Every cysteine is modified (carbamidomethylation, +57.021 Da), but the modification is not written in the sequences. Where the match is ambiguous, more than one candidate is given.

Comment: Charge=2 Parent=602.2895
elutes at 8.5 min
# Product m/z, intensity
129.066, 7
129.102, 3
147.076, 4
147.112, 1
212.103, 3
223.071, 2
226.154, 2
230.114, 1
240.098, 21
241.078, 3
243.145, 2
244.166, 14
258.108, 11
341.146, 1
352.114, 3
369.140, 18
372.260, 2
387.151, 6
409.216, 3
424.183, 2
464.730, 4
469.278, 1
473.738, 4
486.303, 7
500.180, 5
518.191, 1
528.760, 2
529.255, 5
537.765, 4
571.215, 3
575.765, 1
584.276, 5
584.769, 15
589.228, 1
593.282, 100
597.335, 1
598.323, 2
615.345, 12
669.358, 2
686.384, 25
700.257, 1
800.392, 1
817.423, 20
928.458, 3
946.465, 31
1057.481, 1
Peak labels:
147.11: y1 +K
244.17: y2 +P
372.26: y3 +K
486.30: y4 +N
615.35: y5 +E
686.38: y6 +A
817.42: y7 +M
409.22: y7^2+
946.47: y8 +E
473.74: y8^2+
537.77: y9^2+ +Q
258.11: b2 +EQ
387.15: b3 +E
518.19: b4 +M
589.23: b5 +A
129.10: y1-18
226.15: y2-18
469.28: y4-17
597.34: y5-18
598.32: y5-17
669.36: y6-17
800.39: y7-17
928.46: y8-18
464.73: y8-18^2+
528.76: y9-18^2+
529.26: y9-17^2+
240.10: b2-18
369.14: b3-18
500.18: b4-18
571.22: b5-18
700.26: b6-18
230.11: a2
593.28: precursor-18^2+
243.15: int(NK)
Proposed sequence: EQEMAENKPK [0.99]
Elemental formula: C49H82N14O19S; Matched intensity: 87%; Protein's organism: Mus musculus; Measured neutral mass: 1202.564 Da; Stretches of unproven order: none

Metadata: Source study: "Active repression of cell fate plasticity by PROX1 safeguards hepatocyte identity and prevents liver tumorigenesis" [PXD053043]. Organism: Mus musculus. The study asks whether lineage-specific repressors such as PROX1 actively suppress alternative cell fates to safeguard hepatocyte identity and prevent liver cancer. For the proteomics part, PROX1 was immunoprecipitated from nuclear lysates of mouse liver and hippocampus, with control IgG pull-downs, to identify PROX1 interaction partners. Experimental condition: strain: C57BL/6N; extract: nuclear lysate immunoprecipitation. Digestion protease: trypsin. Instrument used: Orbitrap Exploris 480. Fragmentation used: HCD.